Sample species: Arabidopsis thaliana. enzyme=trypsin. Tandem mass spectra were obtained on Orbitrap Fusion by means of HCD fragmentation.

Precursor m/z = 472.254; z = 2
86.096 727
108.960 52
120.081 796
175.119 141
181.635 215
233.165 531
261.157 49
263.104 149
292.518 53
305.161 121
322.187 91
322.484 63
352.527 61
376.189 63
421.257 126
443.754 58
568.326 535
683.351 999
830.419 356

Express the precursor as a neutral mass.
942.493 Da, i.e. (m/z − 1.00728) × 2.

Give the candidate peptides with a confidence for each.
LFDFVFR, probability 99%

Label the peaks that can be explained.
86.096 -> Imm-L/I, 120.081 -> Imm-F, 175.119 -> y1, 233.165 -> a2, 261.157 -> b2, 263.104 -> internal FD, 305.161 -> y2-17, 322.187 -> y2, 376.189 -> b3, 421.257 -> y3, 568.326 -> y4, 683.351 -> y5, 830.419 -> y6

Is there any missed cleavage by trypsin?
No site was missed.

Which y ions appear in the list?
y1, y2, y3, y4, y5 and y6.

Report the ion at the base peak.
The signal at m/z 683.351 is annotated y5: the last 5 residues (DFVFR), charge 1+.